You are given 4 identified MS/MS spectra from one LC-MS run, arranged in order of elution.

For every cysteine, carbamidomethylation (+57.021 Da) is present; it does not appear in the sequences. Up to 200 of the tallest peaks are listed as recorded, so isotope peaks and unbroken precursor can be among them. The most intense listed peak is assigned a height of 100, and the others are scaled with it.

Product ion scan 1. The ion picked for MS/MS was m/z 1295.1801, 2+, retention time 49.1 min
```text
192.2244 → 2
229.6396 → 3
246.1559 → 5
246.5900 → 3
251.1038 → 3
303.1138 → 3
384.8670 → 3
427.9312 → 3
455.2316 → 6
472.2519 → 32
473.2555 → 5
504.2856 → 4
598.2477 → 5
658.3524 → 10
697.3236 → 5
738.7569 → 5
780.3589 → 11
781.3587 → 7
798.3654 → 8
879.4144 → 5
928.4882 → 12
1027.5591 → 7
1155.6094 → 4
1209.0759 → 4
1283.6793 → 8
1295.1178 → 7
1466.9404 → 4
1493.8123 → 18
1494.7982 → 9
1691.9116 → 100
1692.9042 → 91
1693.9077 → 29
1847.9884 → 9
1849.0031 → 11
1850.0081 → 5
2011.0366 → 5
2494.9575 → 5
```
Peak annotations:
246.1559: y2
472.2519: y4
658.3524: y6
928.4882: y9
1027.5591: y10
1155.6094: y11
1283.6793: y12
1493.8123: y14
1691.9116: y16
1847.9884: y18
2011.0366: y19
798.3654: b7
455.2316: y4-NH3
780.3589: b7-H2O
879.4144: b8-H2O
473.2555: y4 13C
781.3587: b7-H2O 13C
1692.9042: y16 13C
1693.9077: y16 13C2
1849.0031: y18 13C
1850.0081: y18 13C2
Call: VTVDYYGVPTPIQQVGNVSVPEAR via the M+1 peak - secure, 99%
Monoisotopic mass: 2587.3282 Da | Order not fixed by the main ion series: V1-Y5, P9-T10, P11-I12, G16-V18, S19-V20, P21-E22, A23-R24

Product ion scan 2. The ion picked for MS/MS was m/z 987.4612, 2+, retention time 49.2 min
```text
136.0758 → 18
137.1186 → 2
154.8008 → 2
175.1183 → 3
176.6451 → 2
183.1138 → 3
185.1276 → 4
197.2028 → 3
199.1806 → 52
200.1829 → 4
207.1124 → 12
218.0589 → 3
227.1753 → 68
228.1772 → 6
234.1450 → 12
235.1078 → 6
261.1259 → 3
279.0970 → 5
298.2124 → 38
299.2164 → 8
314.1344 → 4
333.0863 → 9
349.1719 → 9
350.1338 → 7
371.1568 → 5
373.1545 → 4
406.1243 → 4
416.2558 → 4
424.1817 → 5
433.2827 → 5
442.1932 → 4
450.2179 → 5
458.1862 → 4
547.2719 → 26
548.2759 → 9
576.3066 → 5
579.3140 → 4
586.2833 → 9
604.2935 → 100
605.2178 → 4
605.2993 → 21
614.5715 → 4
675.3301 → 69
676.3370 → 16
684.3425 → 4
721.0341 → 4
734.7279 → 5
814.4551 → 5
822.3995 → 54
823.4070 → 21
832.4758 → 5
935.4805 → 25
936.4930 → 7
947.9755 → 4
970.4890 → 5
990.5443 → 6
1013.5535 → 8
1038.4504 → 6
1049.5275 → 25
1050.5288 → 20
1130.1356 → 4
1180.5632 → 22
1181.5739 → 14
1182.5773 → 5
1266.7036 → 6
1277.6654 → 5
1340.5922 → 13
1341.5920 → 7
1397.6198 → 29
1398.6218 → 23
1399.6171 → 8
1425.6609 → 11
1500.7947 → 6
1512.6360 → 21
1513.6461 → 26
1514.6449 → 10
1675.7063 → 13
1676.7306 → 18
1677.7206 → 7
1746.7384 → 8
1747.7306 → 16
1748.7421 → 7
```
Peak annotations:
234.1450: y2
349.1719: y3
450.2179: y4
547.2719: y5
604.2935: y6
675.3301: y7
822.3995: y8
935.4805: y9
1049.5275: y10
1180.5632: y11
1340.5922: y12
1397.6198: y13
1512.6360: y14
1675.7063: y15
1746.7384: y16
227.1753: b2
298.2124: b3
576.3066: b5
586.2833: y6-H2O
199.1806: a2
185.1276: int LA
207.1124: int AY-CO
218.0589: int GC
235.1078: int AY
279.0970: int YD
314.1344: int PTD
333.0863: int DGC
350.1338: int AYD
371.1568: int GPTD
406.1243: int CMN
136.0758: Y immonium
200.1829: a2 13C
228.1772: b2 13C
299.2164: b3 13C
548.2759: y5 13C
605.2993: y6 13C
676.3370: y7 13C
823.4070: y8 13C
1050.5288: y10 13C
1181.5739: y11 13C
1182.5773: y11 13C2
1341.5920: y12 13C
1398.6218: y13 13C
1399.6171: y13 13C2
1513.6461: y14 13C
1514.6449: y14 13C2
1747.7306: y16 13C
1748.7421: y16 13C2
Call: LLAYDGCMNLFAGPTDSK via the M+1 peak - secure, 99%
Monoisotopic mass: 1971.9070 Da | Order not fixed by the main ion series: S17-K18

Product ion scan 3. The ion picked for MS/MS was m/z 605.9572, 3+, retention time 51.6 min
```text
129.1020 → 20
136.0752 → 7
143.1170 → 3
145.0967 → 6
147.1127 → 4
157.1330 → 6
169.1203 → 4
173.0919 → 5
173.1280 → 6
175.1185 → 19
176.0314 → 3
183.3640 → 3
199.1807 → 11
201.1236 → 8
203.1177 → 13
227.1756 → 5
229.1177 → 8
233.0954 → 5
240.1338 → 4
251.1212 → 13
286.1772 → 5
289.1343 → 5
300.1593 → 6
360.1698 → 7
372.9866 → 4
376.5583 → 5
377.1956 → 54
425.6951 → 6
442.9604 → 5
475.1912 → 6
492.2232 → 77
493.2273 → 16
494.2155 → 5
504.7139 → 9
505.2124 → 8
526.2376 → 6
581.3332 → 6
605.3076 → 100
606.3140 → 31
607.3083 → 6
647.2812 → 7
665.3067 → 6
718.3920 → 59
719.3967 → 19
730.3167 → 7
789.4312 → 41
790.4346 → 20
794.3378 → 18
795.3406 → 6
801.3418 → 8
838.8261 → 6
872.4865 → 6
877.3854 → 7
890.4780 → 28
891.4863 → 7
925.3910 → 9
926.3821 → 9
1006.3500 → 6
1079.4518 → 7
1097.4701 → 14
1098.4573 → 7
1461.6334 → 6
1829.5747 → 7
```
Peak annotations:
175.1185: y1
377.1956: y3
492.2232: y4
718.3920: y6
789.4312: y7
890.4780: y8
665.3067: b5
794.3378: b6
925.3910: b7
1097.4701: b9
289.1343: y2-NH3
360.1698: y3-NH3
475.1912: y4-NH3
647.2812: b5-H2O
504.7139: b8-H2O^2
1079.4518: b9-H2O
251.1212: a2
145.0967: int TA-CO
173.0919: int TA
199.1807: int LI-CO
201.1236: int ID-CO
227.1756: int LI
229.1177: int ID
233.0954: int MT
286.1772: int TAL
493.2273: y4 13C
505.2124: b8-H2O^2 13C
719.3967: y6 13C
790.4346: y7 13C
795.3406: b6 13C
891.4863: y8 13C
Call: FMKEEEMTALIDAMR via the M+1 peak - secure, 99%
Monoisotopic mass: 1813.8413 Da | Order not fixed by the main ion series: F1-E5, A13-M14

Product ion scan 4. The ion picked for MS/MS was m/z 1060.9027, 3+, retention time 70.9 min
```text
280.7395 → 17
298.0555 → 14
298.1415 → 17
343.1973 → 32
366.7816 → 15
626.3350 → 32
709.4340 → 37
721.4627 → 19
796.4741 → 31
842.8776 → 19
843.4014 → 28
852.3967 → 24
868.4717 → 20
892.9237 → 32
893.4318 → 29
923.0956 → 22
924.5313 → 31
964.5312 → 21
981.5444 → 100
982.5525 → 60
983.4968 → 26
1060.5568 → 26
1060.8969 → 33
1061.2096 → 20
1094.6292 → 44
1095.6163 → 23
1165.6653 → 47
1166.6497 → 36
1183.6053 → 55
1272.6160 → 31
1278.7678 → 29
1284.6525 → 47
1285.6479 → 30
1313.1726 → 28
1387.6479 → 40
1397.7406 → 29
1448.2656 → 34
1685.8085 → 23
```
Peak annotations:
709.4340: y6
796.4741: y7
924.5313: y8
981.5444: y9
1094.6292: y10
1165.6653: y11
1278.7678: y12
1448.2656: y27^2
1272.6160: b12
1387.6479: b13
964.5312: y9-NH3
982.5525: y9 13C
Call: SPVPIEGSNYDIDVDTVVIAIGQSPNPLIR via the M+2 peak - probable, 90%
Monoisotopic mass: 3177.6558 Da | Order not fixed by the main ion series: S1-V3, P4-I12, V14-V18, P25-R30

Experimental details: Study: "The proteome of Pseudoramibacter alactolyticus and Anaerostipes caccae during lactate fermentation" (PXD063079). The study covers Anaerostipes caccae and Pseudoramibacter alactolyticus. Sample conditions: material: cells; time: mid-exponential phase. Digest: trypsin. Recorded with HCD fragmentation (instrument: Q Exactive).